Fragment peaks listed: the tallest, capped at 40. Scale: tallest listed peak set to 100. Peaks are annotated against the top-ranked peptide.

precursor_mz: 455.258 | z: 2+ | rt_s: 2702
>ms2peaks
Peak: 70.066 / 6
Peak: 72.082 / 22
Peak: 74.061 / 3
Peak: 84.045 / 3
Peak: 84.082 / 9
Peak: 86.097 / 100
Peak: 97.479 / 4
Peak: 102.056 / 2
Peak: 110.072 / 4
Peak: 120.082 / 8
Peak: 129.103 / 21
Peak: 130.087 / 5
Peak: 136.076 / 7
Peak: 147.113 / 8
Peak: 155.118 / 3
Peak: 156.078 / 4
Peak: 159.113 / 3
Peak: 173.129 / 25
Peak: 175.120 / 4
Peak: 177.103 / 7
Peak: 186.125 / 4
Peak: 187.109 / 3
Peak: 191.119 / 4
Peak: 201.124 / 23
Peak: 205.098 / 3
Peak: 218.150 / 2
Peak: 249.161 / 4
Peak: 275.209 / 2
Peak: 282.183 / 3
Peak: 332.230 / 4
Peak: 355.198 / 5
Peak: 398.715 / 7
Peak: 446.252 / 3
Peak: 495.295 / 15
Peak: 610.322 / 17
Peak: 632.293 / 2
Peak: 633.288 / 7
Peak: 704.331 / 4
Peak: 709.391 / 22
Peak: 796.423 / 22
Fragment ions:
147.11 → y(1) +K
275.21 → y(2) +K
332.23 → y(3) +G
495.30 → y(4) +Y
610.32 → y(5) +D
709.39 → y(6) +V
355.20 → y(6) 2+
796.42 → y(7) +S
398.72 → y(7) 2+
201.12 → b(2) +LS
129.10 → y(1)-H2O
130.09 → y(1)-NH3
282.18 → b(3)-H2O
173.13 → a(2)
446.25 → precursor-H2O 2+
159.11 → SV-CO internal
186.13 → GK internal
187.11 → SV internal
72.08 → imm(V)
84.08 → imm(K-NH3)
86.10 → imm(L/I)
136.08 → imm(Y)
Sequence: LSVDYGKK
Probability correct: 0.98
PTMs: none; Formula: C41H68N10O13; Intensity explained: 82%; Bonds covered: 7 of 7; Measured neutral mass: 908.501 Da

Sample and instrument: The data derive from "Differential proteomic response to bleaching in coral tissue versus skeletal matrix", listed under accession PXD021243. Digestion protease: trypsin. The peptide ions were fragmented by HCD; the mass spectrometer was Q Exactive.